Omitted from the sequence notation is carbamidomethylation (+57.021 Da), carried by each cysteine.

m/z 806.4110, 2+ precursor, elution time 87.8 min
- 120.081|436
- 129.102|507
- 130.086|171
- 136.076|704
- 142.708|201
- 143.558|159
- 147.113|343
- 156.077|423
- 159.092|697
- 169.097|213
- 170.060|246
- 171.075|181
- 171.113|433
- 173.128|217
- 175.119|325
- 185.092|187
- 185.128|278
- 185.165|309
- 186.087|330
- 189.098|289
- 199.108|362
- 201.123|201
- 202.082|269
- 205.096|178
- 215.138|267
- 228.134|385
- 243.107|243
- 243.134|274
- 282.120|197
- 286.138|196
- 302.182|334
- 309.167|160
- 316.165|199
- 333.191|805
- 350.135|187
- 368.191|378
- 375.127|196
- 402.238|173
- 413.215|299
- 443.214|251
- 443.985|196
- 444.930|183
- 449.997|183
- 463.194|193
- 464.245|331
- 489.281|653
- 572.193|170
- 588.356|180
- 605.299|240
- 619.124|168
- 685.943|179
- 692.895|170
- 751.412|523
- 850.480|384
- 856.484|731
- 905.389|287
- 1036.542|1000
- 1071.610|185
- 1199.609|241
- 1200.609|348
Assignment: LGGGQYGEVYVGVWK (high, 99%)
Modifications: none; Protein: Tyrosine-protein kinase ABL2 (ABL2, P42684); Protein positions: 294-308; Observed mass: 1610.807 Da
Marked peaks:
m/z 129.102: y1-H2O+
m/z 130.086: y1-NH3+
m/z 136.076: Y immonium
m/z 147.113: y1+
m/z 159.092: W immonium
m/z 171.113: b2+
m/z 228.134: b3+
m/z 243.107: internal GGQ
m/z 286.138: internal GEV
m/z 316.165: y2-NH3+
m/z 333.191: y2+
m/z 350.135: internal YGE
m/z 413.215: b5+
m/z 489.281: y4+
m/z 751.412: y6+
m/z 850.480: y7+
m/z 1036.542: y9+
m/z 1199.609: y10+
m/z 1200.609: y10+ isotope

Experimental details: The analysed material came from Homo sapiens. Kinome profiling of an immortalized human Schwann cell line (02.3 2lambda) comparing a control line with three NF2 knockout clones generated by CRISPR-Cas9, to find kinases altered by NF2 loss in schwannoma models. Kinases were enriched by multiplexed inhibitor beads and measured by LC-MS/MS. The sample: strain: hTERT ipn02.3 2lambda Schwann cell line; material: cultured Schwann cells; genotype: NF2 knockout; clone: NF2 knockout clone 3; medium: DMEM with 10% fetal bovine serum; extract: multiplexed kinase inhibitor bead (MIB) enrichment. The enzyme used for digestion was trypsin. Spectra from Q Exactive HF, fragmentation method HCD.